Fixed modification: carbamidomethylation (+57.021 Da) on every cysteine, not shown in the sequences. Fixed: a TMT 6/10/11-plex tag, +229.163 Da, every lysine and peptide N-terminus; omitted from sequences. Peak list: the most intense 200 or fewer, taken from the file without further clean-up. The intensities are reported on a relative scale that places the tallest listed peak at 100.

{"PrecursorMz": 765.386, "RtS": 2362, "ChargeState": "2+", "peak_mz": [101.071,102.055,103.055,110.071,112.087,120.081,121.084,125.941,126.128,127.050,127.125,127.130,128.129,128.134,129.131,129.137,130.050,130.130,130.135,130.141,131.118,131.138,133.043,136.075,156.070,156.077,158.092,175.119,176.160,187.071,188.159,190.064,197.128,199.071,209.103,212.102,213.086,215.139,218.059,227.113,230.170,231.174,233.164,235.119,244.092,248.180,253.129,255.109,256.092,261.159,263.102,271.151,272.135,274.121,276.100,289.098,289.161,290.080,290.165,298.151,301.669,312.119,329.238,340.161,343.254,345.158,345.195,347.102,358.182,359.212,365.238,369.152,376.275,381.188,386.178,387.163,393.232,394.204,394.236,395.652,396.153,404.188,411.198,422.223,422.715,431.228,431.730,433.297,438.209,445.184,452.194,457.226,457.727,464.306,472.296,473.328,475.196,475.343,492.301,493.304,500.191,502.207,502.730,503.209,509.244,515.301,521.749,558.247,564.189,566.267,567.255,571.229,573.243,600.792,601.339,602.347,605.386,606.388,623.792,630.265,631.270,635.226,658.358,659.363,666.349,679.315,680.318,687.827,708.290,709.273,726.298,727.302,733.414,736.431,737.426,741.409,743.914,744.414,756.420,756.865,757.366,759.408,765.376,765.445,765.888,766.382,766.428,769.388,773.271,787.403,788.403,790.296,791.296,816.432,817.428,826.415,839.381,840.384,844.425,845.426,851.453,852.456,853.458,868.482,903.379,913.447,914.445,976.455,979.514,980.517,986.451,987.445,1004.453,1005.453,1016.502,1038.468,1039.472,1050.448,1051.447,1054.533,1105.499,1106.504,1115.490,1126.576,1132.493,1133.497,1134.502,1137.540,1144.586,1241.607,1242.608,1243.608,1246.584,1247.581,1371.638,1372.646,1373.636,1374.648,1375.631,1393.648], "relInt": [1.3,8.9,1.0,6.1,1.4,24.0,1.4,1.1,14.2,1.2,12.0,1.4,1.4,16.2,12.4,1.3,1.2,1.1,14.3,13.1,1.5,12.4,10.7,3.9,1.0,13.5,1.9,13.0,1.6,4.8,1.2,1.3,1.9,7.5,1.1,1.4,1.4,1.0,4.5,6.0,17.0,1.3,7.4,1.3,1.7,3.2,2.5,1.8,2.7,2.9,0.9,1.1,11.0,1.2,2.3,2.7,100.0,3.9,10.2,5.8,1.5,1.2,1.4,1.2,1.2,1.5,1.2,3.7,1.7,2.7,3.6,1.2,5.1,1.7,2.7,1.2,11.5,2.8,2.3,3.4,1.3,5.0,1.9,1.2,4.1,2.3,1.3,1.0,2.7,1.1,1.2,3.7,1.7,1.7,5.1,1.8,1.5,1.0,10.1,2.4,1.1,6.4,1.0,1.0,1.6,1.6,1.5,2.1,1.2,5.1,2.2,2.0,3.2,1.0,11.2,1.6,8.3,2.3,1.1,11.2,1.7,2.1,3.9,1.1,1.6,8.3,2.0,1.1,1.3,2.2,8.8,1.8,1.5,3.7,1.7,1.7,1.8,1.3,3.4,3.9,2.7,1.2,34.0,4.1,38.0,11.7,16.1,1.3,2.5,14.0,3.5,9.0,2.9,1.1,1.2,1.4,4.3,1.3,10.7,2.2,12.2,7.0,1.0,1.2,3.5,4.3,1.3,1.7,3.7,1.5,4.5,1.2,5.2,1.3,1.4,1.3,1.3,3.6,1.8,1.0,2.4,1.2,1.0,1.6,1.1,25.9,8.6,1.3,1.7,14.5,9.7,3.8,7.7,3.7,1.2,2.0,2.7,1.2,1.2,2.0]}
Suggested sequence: YVLMDQFN[+0.9840]NR [99%]
PTMs: deamidation on N8
Elemental formula: C65[13C]4H105N16[15N]O20S
Calculated monoisotopic mass: 1528.7547 Da
Matched intensity: 44%
Backbone bonds with an ion: 9 of 9
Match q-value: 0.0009
Peak identities: 289.161 (y2+), 120.081 (immonium F), 230.170 (cleaved tag), 128.134 (reporter), 1241.607 (b8+), 130.135 (reporter), 126.128 (reporter), 130.141 (reporter), 175.119 (y1+), 129.131 (reporter), 131.138 (reporter), 851.453 (b5+), 127.125 (reporter), 393.232 (b1+), 272.135 (y2-NH3+), 290.165 (y2+ iso1), 492.301 (b2+), 1242.608 (b8+ iso1), 605.386 (b3+), 679.315 (y5+), 852.456 (b5+ iso1), 404.188 (y3+), 756.865 (precursor-NH3++), 136.075 (immonium Y), 1243.608 (b8+ iso2), 979.514 (b6+), 736.431 (b4+), 365.238 (a1+), 386.178 (y3-H2O+), 757.366 (precursor-NH3++ iso1), 493.304 (b2+ iso1), 606.388 (b3+ iso1), 394.236 (b1+ iso1), 680.318 (y5+ iso1), 158.092 (y1-NH3+), 464.306 (a2+), 244.092 (DQ internal), 1126.576 (b7+), 980.517 (b6+ iso1), 112.087 (immonium R-NH3), 127.130 (reporter), 128.129 (reporter), 121.084 (immonium F iso1), 1039.472 (y8+ iso1), 101.071 (immonium Q), 1137.540 (y9+), 1038.468 (y8+), 231.174 (cleaved tag iso1), 129.137 (reporter), 387.163 (y3-NH3+), 340.161 (y5++), 271.151 (y2-H2O+), 130.130 (reporter), 853.458 (b5+ iso2), 263.102 (FN[+0.9840] internal)

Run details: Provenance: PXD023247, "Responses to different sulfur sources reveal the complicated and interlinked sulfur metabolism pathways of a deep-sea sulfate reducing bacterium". organism=Oceanidesulfovibrio marinus. Cleaved with trypsin. Instrument: Q Exactive Plus (fragmentation by HCD).